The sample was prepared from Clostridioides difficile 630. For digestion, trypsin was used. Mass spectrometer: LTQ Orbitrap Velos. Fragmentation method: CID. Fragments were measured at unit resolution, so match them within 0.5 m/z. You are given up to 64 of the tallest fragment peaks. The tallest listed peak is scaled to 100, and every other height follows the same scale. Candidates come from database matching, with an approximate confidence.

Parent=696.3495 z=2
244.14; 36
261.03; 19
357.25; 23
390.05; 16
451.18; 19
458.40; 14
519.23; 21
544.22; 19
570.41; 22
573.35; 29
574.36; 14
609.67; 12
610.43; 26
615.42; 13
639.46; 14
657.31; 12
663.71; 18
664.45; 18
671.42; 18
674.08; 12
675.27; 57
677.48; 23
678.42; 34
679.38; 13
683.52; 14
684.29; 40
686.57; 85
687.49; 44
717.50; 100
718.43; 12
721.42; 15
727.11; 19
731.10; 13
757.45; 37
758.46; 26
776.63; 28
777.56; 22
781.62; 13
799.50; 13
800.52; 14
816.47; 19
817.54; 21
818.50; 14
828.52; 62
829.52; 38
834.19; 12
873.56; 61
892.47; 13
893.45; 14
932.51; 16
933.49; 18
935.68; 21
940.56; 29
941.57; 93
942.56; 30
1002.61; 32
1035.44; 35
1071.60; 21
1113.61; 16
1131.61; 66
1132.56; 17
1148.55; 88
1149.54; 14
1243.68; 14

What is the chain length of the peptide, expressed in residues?
The peptide has 12 residues.

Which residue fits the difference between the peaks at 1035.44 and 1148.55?
They sit 113.11 apart, and that matches leucine or isoleucine (L/I) (residue mass 113.08).

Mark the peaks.
y6 (717.50) | b10 (1148.55) | y10 (1131.61) | y8 (873.56) | b6 (675.27) | y2 (244.14) | b9 (1035.44) | y9 (1002.61) | y3 (357.25) | y5 (570.41) | b4 (519.23) | b2 (261.03) | y7 (816.47) | y10 isotope (1132.56) | b3 (390.05) | y10-18 (1113.61) | b10 isotope (1149.54) | y11-17 (1243.68) | y7-17 (799.50) | b6-18 (657.31) | y6 isotope (718.43)

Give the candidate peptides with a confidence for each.
MEEEGVFNVLPK
Est. probability: 0.99

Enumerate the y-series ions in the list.
y2, y3, y5, y6, y7, y8, y9 and y10.